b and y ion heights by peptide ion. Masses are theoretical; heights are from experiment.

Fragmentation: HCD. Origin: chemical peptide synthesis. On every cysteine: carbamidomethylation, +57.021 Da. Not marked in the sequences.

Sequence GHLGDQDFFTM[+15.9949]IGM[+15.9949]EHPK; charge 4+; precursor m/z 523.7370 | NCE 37
147.113 20 y1
195.088 100 b2
244.166 82 y2
308.172 52 b3
362.156 4 b7^2+
365.193 20 b4
381.224 17 y3
414.208 12 y7^2+
480.220 54 b5
487.725 14 y8^2+
510.267 7 y4
538.249 11 y9^2+
608.279 19 b6
611.783 9 y10^2+
657.302 10 y5
714.324 88 y6
723.306 67 b7
827.408 51 y7
870.374 14 b8
974.443 8 y8
1075.491 5 y9

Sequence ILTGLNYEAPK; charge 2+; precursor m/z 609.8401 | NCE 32
147.113 4 y1
227.175 41 b2
244.166 30 y2
315.203 20 y3
328.223 5 b3
385.245 3 b4
417.721 2 y7^2+
444.245 9 y4
496.756 4 y9^2+
553.298 1 y10^2+
607.309 11 y5
721.352 29 y6
834.436 11 y7
891.457 34 y8
992.505 100 y9
1105.589 13 y10

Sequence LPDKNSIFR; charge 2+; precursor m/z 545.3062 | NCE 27
175.119 3 y1
211.144 3 b2
322.187 1 y2
326.171 3 b3
382.724 4 y6^2+
435.271 1 y3
440.238 6 y7^2+
454.266 3 b4
488.764 100 y8^2+
522.303 4 y4
636.346 11 y5
764.441 6 y6
879.468 13 y7
976.521 6 y8

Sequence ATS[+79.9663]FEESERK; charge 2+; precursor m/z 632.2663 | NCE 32
147.113 22 y1
173.092 23 b2
303.214 20 y2
340.090 8 b3
389.190 16 y6^2+
432.257 7 y3
462.725 25 y7^2+
519.289 58 y4
546.224 9 y8^2+
648.331 83 y5
777.374 77 y6
924.442 100 y7
1091.441 9 y8

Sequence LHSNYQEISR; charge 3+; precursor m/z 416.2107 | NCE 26
175.119 14 y1
188.121 2 y3^2+
251.150 29 b2
262.151 40 y2
308.148 10 b5^2+
338.182 6 b3
372.177 2 b6^2+
375.235 56 y3
398.203 2 y6^2+
452.225 41 b4
504.278 100 y4
615.289 58 b5
632.336 27 y5
743.347 6 b6
872.390 4 b7

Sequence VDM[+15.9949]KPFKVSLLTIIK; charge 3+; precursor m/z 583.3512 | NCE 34
147.113 73 y1
187.144 6 y3^2+
215.103 29 b2
260.197 50 y2
294.147 3 b5^2+
362.138 18 b3
373.281 14 y3
431.728 10 b7^2+
474.329 29 y4
481.262 12 b8^2+
490.233 8 b4
507.850 6 y9^2+
524.778 4 b9^2+
581.320 9 b10^2+
587.413 35 y5
629.910 38 y11^2+
637.862 5 b11^2+
688.386 9 b12^2+
693.958 15 y12^2+
700.497 23 y6
734.354 10 b6
744.928 3 b13^2+
767.475 22 y13^2+
787.529 100 y7
824.989 36 y14^2+
862.449 15 b7
886.597 36 y8
961.518 4 b8
1014.692 12 y9
1161.760 5 y10
1258.813 19 y11
1274.718 3 b11

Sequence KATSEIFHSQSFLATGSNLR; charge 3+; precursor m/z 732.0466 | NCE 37
175.119 39 y1
200.139 22 b2
457.740 9 b8^2+
489.278 9 y4
546.299 39 y5
608.801 11 b11^2+
630.346 11 b6
647.347 54 y6
709.363 11 y13^2+
718.384 100 y7
774.396 7 b14^2+
777.414 17 b7
831.468 61 y8
914.473 17 b8
978.537 43 y9
998.000 13 y18^2+
1033.519 9 y19^2+
1065.569 52 y10
1193.627 28 y11
1280.659 61 y12
1417.718 11 y13
1564.787 9 y14

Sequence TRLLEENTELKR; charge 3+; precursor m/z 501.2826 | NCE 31
175.119 43 y1
208.653 12 y3^2+
242.666 2 b4^2+
258.156 17 b2
273.174 3 y4^2+
303.214 28 y2
307.187 13 b5^2+
323.698 32 y5^2+
371.240 27 b3
371.708 15 b6^2+
380.719 23 y6^2+
416.298 92 y3
428.730 6 b7^2+
445.241 12 y7^2+
479.254 10 b8^2+
484.324 78 b4
509.762 4 y8^2+
545.341 89 y4
566.304 3 y9^2+
613.367 100 b5
622.846 5 y10^2+
646.388 63 y5
664.364 2 b11^2+
742.409 78 b6
760.431 32 y6
856.452 40 b7
889.474 9 y7
957.500 7 b8
1018.516 3 y8
1086.543 6 b9
1199.627 1 b10

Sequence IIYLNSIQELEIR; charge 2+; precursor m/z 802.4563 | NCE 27
175.119 9 y1
227.175 56 b2
288.203 15 y2
390.239 57 b3
417.246 16 y3
503.323 8 b4
530.330 12 y4
551.299 4 y9^2+
607.841 4 y10^2+
617.366 5 b5
659.372 19 y5
689.372 21 y11^2+
704.398 6 b6
745.914 2 y12^2+
787.431 54 y6
817.482 2 b7
900.515 27 y7
987.547 48 y8
1074.583 4 b9
1101.590 100 y9
1214.674 47 y10
1377.737 71 y11

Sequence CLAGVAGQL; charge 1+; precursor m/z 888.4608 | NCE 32
260.160 12 y2
274.122 61 b2
317.182 10 y3
345.159 72 b3
388.219 10 y4
402.181 100 b4
487.287 6 y5
501.249 47 b5
572.286 21 b6
615.346 10 y7
629.308 7 b7
757.366 7 b8

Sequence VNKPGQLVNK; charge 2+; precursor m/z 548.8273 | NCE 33
147.113 15 y1
214.119 10 b2
261.156 16 y2
342.214 1 b3
360.224 7 y3
378.224 4 y7^2+
442.272 11 y8^2+
473.308 5 y4
496.288 3 b5
499.293 7 y9^2+
601.367 2 y5
658.388 9 y6
737.430 9 b7
755.441 100 y7
883.536 12 y8
997.579 3 y9

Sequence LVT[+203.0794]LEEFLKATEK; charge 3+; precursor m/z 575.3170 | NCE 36
147.113 18 y1
213.160 100 b2
276.155 9 y2
377.203 16 y3
418.747 5 y7^2+
448.240 42 y4
483.269 6 y8^2+
547.790 21 y9^2+
576.335 62 y5
604.332 27 y10^2+
689.419 36 y6
836.488 46 y7
965.530 48 y8
1094.573 77 y9
1207.657 30 y10

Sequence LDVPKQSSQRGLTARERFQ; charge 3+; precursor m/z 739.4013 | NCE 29
147.076 14 y1
229.118 50 b2
294.145 7 y2
328.187 7 b3
539.294 14 y9^2+
681.393 14 b6
768.406 14 y13^2+
832.435 21 y14^2+
896.482 14 y15^2+
945.009 100 y16^2+